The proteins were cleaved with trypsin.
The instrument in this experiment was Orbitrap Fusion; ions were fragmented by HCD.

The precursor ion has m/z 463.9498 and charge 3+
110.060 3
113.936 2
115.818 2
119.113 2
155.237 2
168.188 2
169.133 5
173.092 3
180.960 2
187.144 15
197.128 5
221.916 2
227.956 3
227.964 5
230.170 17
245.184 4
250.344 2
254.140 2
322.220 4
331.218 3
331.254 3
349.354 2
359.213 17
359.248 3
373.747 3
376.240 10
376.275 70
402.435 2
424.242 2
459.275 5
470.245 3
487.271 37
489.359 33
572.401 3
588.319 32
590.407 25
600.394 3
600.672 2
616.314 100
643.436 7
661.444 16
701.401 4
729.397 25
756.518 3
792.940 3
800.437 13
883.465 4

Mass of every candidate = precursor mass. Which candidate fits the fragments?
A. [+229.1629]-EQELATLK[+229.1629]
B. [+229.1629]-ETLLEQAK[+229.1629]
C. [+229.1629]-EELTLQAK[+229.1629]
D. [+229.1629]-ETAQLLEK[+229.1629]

A

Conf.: 99%
Fragment annotation:
  376.275 y_1
  489.359 y_2
  245.184 y_2++
  590.407 y_3
  661.444 y_4
  359.213 b_1
  487.271 b_2
  616.314 b_3
  729.397 b_4
  800.437 b_5
  359.248 y_1-NH3
  572.401 y_3-H2O
  643.436 y_4-H2O
  322.220 y_4-H2O++
  756.518 y_5-H2O
  470.245 b_2-NH3
  883.465 b_6-H2O
  331.218 a_1
  459.275 a_2
  588.319 a_3
  701.401 a_4
  173.092 int(AT)
  230.170 cleaved tag